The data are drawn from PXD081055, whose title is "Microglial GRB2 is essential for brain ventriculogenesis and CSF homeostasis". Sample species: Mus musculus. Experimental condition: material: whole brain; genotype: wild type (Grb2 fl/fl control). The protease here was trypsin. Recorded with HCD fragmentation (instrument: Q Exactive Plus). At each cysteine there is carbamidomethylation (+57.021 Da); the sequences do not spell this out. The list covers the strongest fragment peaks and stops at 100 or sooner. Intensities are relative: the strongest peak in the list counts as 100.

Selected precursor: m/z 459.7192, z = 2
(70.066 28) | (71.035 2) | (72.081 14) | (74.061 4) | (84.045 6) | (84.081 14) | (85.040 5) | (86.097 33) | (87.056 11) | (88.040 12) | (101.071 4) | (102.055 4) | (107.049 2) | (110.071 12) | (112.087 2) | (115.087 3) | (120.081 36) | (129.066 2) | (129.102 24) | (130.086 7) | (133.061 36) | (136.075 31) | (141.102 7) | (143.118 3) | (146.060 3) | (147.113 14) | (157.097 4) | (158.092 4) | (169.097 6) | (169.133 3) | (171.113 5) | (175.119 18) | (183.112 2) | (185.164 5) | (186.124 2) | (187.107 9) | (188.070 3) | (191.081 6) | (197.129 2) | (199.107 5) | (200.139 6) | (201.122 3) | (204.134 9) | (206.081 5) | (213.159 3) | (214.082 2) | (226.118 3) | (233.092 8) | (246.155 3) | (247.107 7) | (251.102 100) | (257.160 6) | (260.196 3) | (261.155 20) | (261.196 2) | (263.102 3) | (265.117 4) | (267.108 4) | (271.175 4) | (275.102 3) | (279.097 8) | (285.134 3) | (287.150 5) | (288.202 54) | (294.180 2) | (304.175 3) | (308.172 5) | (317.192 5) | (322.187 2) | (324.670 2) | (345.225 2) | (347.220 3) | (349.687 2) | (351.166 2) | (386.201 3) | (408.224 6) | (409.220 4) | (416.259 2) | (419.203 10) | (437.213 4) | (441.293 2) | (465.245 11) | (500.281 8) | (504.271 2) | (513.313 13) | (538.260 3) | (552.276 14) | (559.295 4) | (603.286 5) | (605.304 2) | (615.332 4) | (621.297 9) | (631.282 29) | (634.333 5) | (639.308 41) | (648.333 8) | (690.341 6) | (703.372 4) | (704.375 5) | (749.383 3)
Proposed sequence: GIHETTFN (prob. 0.98)
Chemical formula: C40H59N11O14
Theoretical neutral mass: 917.4243 Da
Error: -0.5 ppm
Share of listed intensity explained: 25%
Backbone bonds with an ion: 6 of 7
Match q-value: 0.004
Neutral mass: 917.424 Da
Peptide ends: one end was not made by the enzyme
Residues the ladder does not order: G1-I2
Matched peaks: b6 = 639.308 | y1 = 133.061 | imm(F) = 120.081 | imm(L/I) = 86.097 | imm(H) = 110.071 | imm(N) = 87.056 | b4-18 = 419.203 | b6-18 = 621.297 | imm(E-18) = 84.045 | b3 = 308.172 | b2 = 171.113 | imm(E) = 102.055 | b4 = 437.213 | imm(T) = 74.061 | a4 = 409.220 | y2-17 = 263.102 | b5 = 538.260 | a2 = 143.118